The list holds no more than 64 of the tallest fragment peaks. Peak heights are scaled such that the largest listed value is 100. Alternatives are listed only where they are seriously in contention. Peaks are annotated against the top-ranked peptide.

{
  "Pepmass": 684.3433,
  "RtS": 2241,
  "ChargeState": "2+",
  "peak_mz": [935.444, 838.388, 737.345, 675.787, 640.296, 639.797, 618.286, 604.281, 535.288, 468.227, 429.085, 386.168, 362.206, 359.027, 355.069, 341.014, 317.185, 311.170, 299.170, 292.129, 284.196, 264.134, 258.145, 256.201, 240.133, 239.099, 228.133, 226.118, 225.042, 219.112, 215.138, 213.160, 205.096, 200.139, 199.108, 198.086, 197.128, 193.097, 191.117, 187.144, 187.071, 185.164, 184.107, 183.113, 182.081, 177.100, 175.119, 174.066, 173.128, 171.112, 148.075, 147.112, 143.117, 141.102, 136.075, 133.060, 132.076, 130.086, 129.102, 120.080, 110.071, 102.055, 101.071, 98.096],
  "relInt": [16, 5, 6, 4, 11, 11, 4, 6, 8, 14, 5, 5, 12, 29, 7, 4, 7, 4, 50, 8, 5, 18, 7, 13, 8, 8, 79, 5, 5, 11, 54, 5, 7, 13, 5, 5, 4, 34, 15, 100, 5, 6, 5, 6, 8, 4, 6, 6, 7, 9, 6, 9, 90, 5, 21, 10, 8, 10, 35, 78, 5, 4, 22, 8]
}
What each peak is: 102.055 [Imm-E], 120.080 [Imm-F], 129.102 [y1-H2O], 130.086 [y1-NH3], 147.112 [y1], 187.144 [a2], 197.128 [b2-H2O], 215.138 [b2], 258.145 [y2-H2O], 362.206 [b3], 468.227 [y8++], 737.345 [y6], 838.388 [y7], 935.444 [y8]
Shortlist:
  TLFAPTNEAFEK (99%)
Calculated monoisotopic mass: 1366.6769 Da
Error: -3.5 ppm
Explained intensity: 36%
Neutral mass: 1366.672 Da

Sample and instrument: Digest: trypsin. Spectra were acquired by HCD fragmentation.